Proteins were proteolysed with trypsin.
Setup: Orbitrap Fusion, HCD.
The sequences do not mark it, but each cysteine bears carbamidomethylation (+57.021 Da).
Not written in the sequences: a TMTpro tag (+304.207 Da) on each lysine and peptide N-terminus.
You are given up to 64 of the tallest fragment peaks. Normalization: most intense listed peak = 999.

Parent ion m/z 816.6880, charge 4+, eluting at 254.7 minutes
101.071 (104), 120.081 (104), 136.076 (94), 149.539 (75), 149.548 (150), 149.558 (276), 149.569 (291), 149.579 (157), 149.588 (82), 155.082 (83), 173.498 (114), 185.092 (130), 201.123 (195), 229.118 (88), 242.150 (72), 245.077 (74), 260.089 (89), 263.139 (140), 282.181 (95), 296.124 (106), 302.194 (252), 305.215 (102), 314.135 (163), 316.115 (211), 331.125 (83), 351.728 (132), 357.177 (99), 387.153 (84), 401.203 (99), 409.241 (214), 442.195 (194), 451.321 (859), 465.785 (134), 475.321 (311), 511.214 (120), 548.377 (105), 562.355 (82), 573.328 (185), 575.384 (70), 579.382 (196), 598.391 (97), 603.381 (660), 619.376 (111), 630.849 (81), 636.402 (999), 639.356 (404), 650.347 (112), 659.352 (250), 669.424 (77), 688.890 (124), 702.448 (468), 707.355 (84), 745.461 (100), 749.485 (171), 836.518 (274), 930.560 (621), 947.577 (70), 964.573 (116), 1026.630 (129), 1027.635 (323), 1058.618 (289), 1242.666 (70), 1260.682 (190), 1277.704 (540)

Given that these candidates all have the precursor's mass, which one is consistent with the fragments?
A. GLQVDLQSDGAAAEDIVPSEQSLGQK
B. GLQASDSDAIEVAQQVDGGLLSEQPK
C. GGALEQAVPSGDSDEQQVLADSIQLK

It's A: GLQVDLQSDGAAAEDIVPSEQSLGQK. Count of matched b and y ions: 15 for A, 4 for B and 2 for C.

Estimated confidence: secure, 99%
Annotated peaks:
  101.071 imm Q
  185.092 internal PS
  201.123 internal SL
  229.118 internal DL
  242.150 internal LQ
  245.077 internal ED
  260.089 internal SDG
  296.124 internal PSE-18
  305.215 tag ion
  314.135 internal PSE
  316.115 internal AED
  331.125 internal QSD
  357.177 internal DLQ
  387.153 internal AAED
  442.195 internal PSEQ
  451.321 y1
  475.321 b2
  562.355 y2-17
  575.384 a3
  579.382 y2
  603.381 b3
  619.376 y3-17
  630.849 y9-17^2
  636.402 y3
  639.356 y9^2
  688.890 y10^2
  702.448 b4
  749.485 y4
  836.518 y5
  930.560 b6
  964.573 y6
  1058.618 b7
  1242.666 b9-18
  1260.682 b9
  1277.704 y9